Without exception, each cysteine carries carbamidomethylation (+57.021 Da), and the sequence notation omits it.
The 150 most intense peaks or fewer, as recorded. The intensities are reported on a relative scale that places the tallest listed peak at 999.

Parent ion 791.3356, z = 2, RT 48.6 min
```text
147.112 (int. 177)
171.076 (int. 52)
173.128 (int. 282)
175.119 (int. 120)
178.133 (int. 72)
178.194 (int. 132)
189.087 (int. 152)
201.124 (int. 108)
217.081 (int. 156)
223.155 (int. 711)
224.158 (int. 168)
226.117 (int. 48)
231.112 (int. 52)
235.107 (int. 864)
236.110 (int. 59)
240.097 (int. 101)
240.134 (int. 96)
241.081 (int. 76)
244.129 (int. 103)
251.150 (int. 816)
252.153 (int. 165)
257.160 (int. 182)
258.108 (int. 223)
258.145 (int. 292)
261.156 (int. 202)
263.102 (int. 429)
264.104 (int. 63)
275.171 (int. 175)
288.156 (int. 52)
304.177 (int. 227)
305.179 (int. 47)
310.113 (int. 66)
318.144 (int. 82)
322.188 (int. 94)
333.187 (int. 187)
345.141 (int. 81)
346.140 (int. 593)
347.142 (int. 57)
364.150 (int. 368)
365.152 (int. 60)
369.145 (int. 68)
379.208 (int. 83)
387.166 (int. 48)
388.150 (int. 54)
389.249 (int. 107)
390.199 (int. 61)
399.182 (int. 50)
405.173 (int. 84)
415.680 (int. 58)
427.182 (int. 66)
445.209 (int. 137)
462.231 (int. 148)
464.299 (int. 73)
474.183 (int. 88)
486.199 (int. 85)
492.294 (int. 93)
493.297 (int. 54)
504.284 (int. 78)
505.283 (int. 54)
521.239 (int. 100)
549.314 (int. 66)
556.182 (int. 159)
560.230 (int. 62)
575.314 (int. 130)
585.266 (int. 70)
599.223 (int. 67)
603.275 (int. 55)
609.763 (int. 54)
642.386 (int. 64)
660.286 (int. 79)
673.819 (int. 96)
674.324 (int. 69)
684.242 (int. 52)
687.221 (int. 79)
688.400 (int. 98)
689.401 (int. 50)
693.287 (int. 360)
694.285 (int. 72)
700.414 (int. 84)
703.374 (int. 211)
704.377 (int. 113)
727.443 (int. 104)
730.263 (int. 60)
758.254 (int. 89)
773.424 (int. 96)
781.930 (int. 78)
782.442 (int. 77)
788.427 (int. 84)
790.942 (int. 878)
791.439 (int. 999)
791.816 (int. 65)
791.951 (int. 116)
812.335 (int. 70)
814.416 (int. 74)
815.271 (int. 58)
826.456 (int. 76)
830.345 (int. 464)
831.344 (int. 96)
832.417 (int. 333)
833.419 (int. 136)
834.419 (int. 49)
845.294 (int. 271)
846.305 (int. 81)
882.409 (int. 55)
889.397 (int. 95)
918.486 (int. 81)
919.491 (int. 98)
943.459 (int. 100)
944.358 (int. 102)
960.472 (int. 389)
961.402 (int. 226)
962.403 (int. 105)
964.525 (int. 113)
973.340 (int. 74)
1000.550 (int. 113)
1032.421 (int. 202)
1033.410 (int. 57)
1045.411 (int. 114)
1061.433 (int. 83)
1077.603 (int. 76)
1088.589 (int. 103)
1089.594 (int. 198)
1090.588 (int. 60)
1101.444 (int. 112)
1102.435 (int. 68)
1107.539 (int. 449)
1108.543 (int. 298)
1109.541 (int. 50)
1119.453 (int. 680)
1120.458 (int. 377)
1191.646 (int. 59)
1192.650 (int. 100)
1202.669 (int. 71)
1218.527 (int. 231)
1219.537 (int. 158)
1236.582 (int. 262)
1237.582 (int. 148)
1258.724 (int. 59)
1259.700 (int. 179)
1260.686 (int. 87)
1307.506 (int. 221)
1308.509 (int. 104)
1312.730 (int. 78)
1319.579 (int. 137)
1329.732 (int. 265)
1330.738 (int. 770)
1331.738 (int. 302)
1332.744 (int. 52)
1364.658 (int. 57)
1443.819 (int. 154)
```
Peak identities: 147.112: y1 | 275.171: y2 | 390.199: y3 | 521.239: y4 | 693.287: y6 | 830.345: y7 | 415.680: y7^2 | 1032.421: y9 | 1119.453: y10 | 560.230: y10^2 | 1218.527: y11 | 609.763: y11^2 | 1319.579: y12 | 660.286: y12^2 | 263.102: b2 | 364.150: b3 | 889.397: b8 | 1061.433: b10 | 1307.506: b12 | 257.160: y2-H2O | 258.145: y2-NH3 | 812.335: y7-H2O | 944.358: y8-NH3 | 1101.444: y10-H2O | 346.140: b3-H2O | 445.209: b4-H2O | 603.275: b6-H2O | 235.107: a2 | 288.156: int TVS | 310.113: int HGD | 236.110: a2+i | 264.104: b2+i | 347.142: b3-H2O+i | 365.152: b3+i | 694.285: y6+i | 831.344: y7+i | 1120.458: y10+i | 1219.537: y11+i | 1308.509: b12+i
Top hit: DFTVSAMHGDMDQK
Reliability: confident, 99%
Modifications: none; Molecular formula: C65H100N18O24S2; Theoretical neutral mass: 1580.6599 Da; Matched intensity: 32%; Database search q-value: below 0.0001; Protein match: Eukaryotic initiation factor 4A-I (EIF4A1, P60842); Measured neutral mass: 1580.657 Da
Looks chimeric with: SEQEFQEQLESAR (2+, m/z 790.86): 175.119: y1 | 217.081: b2 | 333.187: y3 | 345.141: b3 | 462.231: y4 | 474.183: b4 | 575.314: y5 | 703.374: y6 | 832.417: y7 | 960.472: y8 | 1107.539: y9 | 1236.582: y10

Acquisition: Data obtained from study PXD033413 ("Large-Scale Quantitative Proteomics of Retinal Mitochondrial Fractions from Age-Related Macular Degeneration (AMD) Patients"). The sample under study is from Homo sapiens. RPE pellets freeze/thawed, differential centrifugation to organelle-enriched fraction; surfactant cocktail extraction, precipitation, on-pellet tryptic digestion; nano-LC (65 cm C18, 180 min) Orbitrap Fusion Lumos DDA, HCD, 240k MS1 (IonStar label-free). Sample details: material: retinal pigment epithelium, organelle-enriched fraction; clinical group: early AMD (Minnesota Grading System stage 2). The enzyme used for digestion was trypsin. Spectra from Orbitrap Fusion Lumos.